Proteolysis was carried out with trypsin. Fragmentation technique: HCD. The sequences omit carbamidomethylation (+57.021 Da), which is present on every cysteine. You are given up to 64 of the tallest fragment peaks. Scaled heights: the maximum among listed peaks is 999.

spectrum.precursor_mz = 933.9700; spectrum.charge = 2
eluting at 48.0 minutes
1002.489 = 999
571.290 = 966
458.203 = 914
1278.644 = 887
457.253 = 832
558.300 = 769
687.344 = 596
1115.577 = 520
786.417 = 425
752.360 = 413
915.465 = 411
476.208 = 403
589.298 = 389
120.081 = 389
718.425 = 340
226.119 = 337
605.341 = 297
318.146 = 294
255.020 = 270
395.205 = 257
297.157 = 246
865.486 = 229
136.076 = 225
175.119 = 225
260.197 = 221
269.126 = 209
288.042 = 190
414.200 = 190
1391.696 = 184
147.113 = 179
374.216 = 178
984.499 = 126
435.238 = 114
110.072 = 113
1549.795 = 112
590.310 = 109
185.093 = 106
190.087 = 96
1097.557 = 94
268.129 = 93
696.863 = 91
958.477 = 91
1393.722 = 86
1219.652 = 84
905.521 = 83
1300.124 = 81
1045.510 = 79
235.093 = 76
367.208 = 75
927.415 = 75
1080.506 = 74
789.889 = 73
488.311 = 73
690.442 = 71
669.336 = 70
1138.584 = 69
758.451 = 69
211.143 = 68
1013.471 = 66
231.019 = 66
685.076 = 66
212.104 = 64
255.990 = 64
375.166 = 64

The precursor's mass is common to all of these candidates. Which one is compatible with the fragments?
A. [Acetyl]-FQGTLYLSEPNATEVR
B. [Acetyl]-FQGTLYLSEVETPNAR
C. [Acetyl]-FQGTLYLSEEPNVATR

Option B. Matched b and y ions stand at 14 for A, 17 for B and 14 for C.

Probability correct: 0.99
Peak labels: y9 (1002.489); b5-H2O (571.290); b4-H2O (458.203); y11 (1278.644); y4 (457.253); y5 (558.300); y6 (687.344); y10 (1115.577); y7 (786.417); b6 (752.360); y8 (915.465); b4 (476.208); b5 (589.298); F immonium (120.081); b2 (318.146); Y immonium (136.076); y1 (175.119); y12 (1391.696); y14 (1549.795); b1 (190.087); y10-H2O (1097.557); y6-H2O (669.336); internal PN (212.104); b3 (375.166)